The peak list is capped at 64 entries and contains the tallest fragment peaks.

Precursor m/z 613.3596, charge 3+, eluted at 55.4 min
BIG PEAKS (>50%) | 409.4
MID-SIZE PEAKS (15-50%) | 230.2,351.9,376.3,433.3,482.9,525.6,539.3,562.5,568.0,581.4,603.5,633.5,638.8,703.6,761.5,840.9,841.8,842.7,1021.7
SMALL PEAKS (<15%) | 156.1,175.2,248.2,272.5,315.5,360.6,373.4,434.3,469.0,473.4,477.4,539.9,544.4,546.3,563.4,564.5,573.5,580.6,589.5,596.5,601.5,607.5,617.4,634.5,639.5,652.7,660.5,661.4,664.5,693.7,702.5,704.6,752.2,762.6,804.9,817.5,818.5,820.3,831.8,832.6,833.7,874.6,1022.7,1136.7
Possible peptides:
  (+229.16)-K(+229.16)DDFLGAAEGK(+229.16)	almost certain, 99%
Monoisotopic mass: 1837.0554 Da | Error: +0.9 ppm | Intensity explained: 56% | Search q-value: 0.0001 | Species: Homo sapiens
Labelled peaks: b2(2+) at 351.9, y1 at 376.3, b3(2+) at 409.4, y2 at 433.3, y2 isotope at 434.3, b4(2+) at 482.9, b5(2+) at 539.3, y3-18 at 544.4, y3 at 562.5, y3 isotope at 563.4, b6(2+) at 568.0, b7(2+) at 603.5, parent-18(3+) at 607.5, y10-18(2+) at 617.4, y4 at 633.5, y4 isotope at 634.5, b8(2+) at 638.8, b2 at 702.5, b9(2+) at 703.6, y6 at 761.5, y6 isotope at 762.6, b3 at 817.5, b3 isotope at 818.5, y7 at 874.6, y8 at 1021.7, y8 isotope at 1022.7, y9 at 1136.7

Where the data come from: The specimen is from Homo sapiens. The proteins underwent trypsin digestion. Instrument used: Orbitrap Fusion. Fragmentation used: HCD. Fragments were measured at unit resolution, so match them within 0.5 m/z.